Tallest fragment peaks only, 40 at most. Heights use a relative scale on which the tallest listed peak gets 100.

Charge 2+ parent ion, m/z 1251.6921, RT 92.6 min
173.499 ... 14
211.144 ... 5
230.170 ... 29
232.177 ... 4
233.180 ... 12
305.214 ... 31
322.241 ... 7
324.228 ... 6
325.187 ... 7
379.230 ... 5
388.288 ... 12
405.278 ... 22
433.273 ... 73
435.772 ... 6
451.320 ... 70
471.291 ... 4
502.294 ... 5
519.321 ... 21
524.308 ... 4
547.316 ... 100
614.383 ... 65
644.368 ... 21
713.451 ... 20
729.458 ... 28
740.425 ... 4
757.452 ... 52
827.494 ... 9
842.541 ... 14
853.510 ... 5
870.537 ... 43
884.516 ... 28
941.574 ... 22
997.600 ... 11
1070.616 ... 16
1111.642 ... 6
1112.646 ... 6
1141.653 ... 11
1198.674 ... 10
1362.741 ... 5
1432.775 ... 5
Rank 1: (+304.21)-QNPLLAEAYSNLGNVYK(+304.21)
Certainty: 0.99
Also possible: none found
Mods: a TMTpro tag on the N-terminus and a TMTpro tag on K17; Formula: C101[13C]14H182N24[15N]4O33; Explained intensity: 87%; Bond coverage: 16 of 16; Protein match: UDP-N-acetylglucosamine--peptide N-acetylglucosaminyltransferase 110 kDa subunit (Ogt, P56558); Protein's organism: Rattus norvegicus; Precursor neutral mass: 2501.370 Da
Ion assignments: 211.144: int(PL) | 305.214: whole tag | 324.228: int(PLL) | 325.187: int(NPL) | 405.278: a1 | 433.273: b1 | 451.320: y1 | 519.321: a2 | 524.308: int(PLLAE) | 547.316: b2 | 614.383: y2 | 644.368: b3 | 713.451: y3 | 729.458: a4 | 740.425: b4-17 | 757.452: b4 | 827.494: y4 | 842.541: a5 | 853.510: b5-17 | 870.537: b5 | 884.516: y5 | 941.574: b6 | 997.600: y6 | 1070.616: b7 | 1111.642: y7 | 1112.646: y7 isotope | 1141.653: b8 | 1198.674: y8 | 1432.775: y10

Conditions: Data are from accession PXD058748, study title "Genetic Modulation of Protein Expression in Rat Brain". This one is from Rattus norvegicus. Recorded for this sample: material: whole brain. Digest: trypsin. Mass spectrometer Orbitrap Fusion, fragmentation HCD.